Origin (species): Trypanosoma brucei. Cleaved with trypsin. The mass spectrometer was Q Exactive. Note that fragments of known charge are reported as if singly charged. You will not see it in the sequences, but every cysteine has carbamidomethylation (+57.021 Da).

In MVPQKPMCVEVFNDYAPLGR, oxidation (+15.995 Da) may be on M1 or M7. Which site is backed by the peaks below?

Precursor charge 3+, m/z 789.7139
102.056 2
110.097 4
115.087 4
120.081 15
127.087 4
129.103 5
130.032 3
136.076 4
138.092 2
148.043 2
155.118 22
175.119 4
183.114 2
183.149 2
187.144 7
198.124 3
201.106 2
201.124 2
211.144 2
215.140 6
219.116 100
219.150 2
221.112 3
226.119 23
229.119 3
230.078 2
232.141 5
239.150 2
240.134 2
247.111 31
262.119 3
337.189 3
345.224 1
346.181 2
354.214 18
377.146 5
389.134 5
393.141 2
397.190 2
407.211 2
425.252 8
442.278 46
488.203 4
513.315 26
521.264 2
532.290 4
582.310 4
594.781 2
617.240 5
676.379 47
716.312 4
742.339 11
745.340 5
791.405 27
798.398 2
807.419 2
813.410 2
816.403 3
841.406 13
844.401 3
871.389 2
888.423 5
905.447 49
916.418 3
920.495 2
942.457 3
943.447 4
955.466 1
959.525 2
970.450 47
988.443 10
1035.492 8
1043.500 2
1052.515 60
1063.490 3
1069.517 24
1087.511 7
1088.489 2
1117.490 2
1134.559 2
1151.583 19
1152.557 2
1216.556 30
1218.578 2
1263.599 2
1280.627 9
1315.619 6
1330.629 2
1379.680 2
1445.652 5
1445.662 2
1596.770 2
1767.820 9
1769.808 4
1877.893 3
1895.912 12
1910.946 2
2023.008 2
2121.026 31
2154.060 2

Modified at M1: M(+15.99)VPQKPMCVEVFNDYAPLGR. A modification at M1 accounts for b2+ at 247.111, y16+ at 1895.912 and y18+ at 2121.026, whereas one at M7 does not.

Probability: 0.99
Interpreted peaks: 175.12 -> y1+, 232.14 -> y2+, 345.22 -> y3+, 442.28 -> y4+, 513.32 -> y5+, 676.38 -> y6+, 791.41 -> y7+, 905.45 -> y8+, 1052.52 -> y9+, 1151.58 -> y10+, 1280.63 -> y11+, 1767.82 -> y15+, 1895.91 -> y16+, 2121.03 -> y18+, 247.11 -> b2+, 988.44 -> b8+, 1087.51 -> b9+, 1216.56 -> b10+, 1315.62 -> b11+, 425.25 -> y4-NH3+, 888.42 -> y8-NH3+, 1035.49 -> y9-NH3+, 1134.56 -> y10-NH3+, 1263.60 -> y11-NH3+, 1877.89 -> y16-H2O+, 183.11 -> b2-CH4SO+, 582.31 -> b5-H2O+, 1152.56 -> b10-CH4SO+, 1445.66 -> b12-NH3+, 219.12 -> a2+, 183.15 -> internal-PL-CO, 198.12 -> internal-PQ-CO, 201.12 -> internal-VE-CO, 211.14 -> internal-PL, 226.12 -> internal-PQ, 229.12 -> internal-VE, 230.08 -> internal-ND, 262.12 -> internal-FN, 354.21 -> internal-PQK, 377.15 -> internal-FND, 389.13 -> internal-PMC, 393.14 -> internal-NDY, 488.20 -> internal-PMCV, 617.24 -> internal-PMCVE, 716.31 -> internal-PMCVEV, 742.34 -> internal-PQKPMC, 102.06 -> Imm-E, 120.08 -> Imm-F, 136.08 -> Imm-Y